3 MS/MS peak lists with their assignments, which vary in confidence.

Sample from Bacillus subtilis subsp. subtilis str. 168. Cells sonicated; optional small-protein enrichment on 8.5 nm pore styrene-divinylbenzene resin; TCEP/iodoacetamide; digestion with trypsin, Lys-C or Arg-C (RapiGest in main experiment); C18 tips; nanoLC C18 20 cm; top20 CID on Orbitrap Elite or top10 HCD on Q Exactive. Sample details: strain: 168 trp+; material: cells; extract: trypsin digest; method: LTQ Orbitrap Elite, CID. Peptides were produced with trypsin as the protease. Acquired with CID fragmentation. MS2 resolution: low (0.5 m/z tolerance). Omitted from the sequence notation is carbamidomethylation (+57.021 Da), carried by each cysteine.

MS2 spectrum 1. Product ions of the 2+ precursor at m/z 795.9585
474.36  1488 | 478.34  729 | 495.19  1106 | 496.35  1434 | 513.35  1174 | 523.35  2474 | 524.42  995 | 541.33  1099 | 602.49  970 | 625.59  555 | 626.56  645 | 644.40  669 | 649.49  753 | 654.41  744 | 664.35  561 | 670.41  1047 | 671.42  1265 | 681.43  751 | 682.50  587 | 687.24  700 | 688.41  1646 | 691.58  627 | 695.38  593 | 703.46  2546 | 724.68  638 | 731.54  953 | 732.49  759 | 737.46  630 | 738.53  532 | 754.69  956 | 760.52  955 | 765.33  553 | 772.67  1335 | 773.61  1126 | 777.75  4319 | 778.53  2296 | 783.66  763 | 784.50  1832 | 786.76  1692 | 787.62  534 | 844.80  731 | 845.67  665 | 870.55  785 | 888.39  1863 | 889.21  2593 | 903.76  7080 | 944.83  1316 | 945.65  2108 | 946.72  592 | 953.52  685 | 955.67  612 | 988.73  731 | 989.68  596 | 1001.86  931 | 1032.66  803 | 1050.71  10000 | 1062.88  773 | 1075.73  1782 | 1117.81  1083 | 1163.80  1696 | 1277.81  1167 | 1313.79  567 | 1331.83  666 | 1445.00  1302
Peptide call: EALNLFLSTQTIIK
Confidence in the match: 0.99
Competing matches: none
Formula: C73H123N17O22 | Mass error: -0.3 ppm | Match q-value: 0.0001 | Stretches of unproven order: A2-L3, L7-S8, T11-I12, I13-K14
Peak annotations: 474.36 = y4 | 513.35 = a5 | 523.35 = b5-H2O | 541.33 = b5 | 602.49 = y5 | 670.41 = b6-H2O | 671.42 = b6-NH3 | 688.41 = b6 | 703.46 = y6 | 731.54 = y13++ | 784.50 = b7-NH3 | 870.55 = b8-H2O | 888.39 = b8 | 903.76 = y8 | 1032.66 = y9-H2O | 1050.71 = y9 | 1163.80 = y10 | 1277.81 = y11 | 1313.79 = b12-H2O | 1331.83 = b12

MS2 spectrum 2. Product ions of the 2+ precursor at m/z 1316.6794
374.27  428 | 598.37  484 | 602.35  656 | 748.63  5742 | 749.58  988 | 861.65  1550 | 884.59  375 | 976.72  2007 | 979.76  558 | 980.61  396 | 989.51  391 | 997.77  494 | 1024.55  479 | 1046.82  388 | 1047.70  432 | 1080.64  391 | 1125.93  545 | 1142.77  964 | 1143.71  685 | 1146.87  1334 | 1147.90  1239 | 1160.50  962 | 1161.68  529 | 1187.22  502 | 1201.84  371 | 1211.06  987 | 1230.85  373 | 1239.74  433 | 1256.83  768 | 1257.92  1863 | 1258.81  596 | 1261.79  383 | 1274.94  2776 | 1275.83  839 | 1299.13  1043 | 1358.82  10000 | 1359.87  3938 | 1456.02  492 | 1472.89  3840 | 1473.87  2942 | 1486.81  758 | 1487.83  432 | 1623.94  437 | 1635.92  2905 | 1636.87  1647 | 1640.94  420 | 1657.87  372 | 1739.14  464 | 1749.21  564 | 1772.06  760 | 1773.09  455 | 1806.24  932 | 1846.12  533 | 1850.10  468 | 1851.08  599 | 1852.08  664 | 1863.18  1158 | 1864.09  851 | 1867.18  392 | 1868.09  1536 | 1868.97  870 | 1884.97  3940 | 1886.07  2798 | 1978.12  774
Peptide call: VIGISDANGGLYNPDGLDIPYLLDK
Confidence in the match: 0.50
Competing matches: VIGISDANGGLYNPDGIDIPYLLDK - 0.50
Mass alone cannot separate the I and L versions.
Peak annotations for the leading candidate: 748.63 = y6 | 749.58 = y6 isotope | 861.65 = y7 | 884.59 = b10 | 976.72 = y8 | 979.76 = b11-H2O | 997.77 = b11 | 1125.93 = y21++ | 1142.77 = b12-H2O | 1146.87 = y10 | 1160.50 = b12 | 1161.68 = b12 isotope | 1201.84 = y23-H2O++ | 1211.06 = y23++ | 1256.83 = b13-H2O | 1257.92 = b13-NH3 | 1258.81 = b13-NH3 isotope | 1261.79 = y11 | 1274.94 = b13 | 1275.83 = b13 isotope | 1358.82 = y12 | 1359.87 = y12 isotope | 1456.02 = y13-NH3 | 1472.89 = y13 | 1473.87 = y13 isotope | 1486.81 = b15 | 1487.83 = b15 isotope | 1635.92 = y14 | 1636.87 = y14 isotope | 1749.21 = y15 | 1772.06 = b18 | 1773.09 = b18 isotope | 1806.24 = y16 | 1846.12 = y17-NH3 | 1863.18 = y17 | 1864.09 = y17 isotope | 1867.18 = b19-H2O | 1868.09 = b19-NH3 | 1868.97 = b19-NH3 isotope | 1884.97 = b19 | 1886.07 = b19 isotope

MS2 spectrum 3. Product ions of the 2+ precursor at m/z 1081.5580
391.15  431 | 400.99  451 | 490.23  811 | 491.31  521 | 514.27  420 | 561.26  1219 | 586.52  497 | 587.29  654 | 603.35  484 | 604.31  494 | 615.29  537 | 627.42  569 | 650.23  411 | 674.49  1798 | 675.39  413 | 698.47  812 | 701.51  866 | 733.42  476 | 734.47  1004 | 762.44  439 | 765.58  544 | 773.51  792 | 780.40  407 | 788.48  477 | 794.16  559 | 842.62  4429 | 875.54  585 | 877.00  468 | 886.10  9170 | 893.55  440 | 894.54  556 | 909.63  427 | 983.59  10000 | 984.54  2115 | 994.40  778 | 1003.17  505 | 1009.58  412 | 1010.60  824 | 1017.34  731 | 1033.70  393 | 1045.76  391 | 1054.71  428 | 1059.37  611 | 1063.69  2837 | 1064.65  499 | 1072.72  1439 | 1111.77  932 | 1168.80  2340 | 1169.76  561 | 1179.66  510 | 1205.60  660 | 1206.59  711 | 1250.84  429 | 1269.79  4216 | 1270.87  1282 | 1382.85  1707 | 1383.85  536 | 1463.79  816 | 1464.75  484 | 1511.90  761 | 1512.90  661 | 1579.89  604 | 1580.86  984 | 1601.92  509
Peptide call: EFDSPGFITGKPLVLGGSQGR
Confidence in the match: 0.90
Competing matches: none
Formula: C97H152N26O30 | Mass error: -7.1 ppm | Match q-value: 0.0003 | Stretches of unproven order: F2-D3, P12-L13, G16-R21
Peak annotations: 561.26 = y6 | 615.29 = b6-H2O | 674.49 = y7 | 675.39 = y7 isotope | 762.44 = b7-H2O | 765.58 = y15++ | 773.51 = y8 | 780.40 = b7 | 794.16 = y16++ | 842.62 = y17++ | 875.54 = b8-H2O | 886.10 = y18++ | 893.55 = b8 | 983.59 = y10 | 984.54 = y10 isotope | 994.40 = b9 | 1017.34 = y20++ | 1072.72 = p-H2O++ | 1111.77 = y11 | 1168.80 = y12 | 1169.76 = y12 isotope | 1179.66 = b11 | 1269.79 = y13 | 1270.87 = y13 isotope | 1382.85 = y14 | 1383.85 = y14 isotope | 1511.90 = y15-H2O | 1601.92 = b15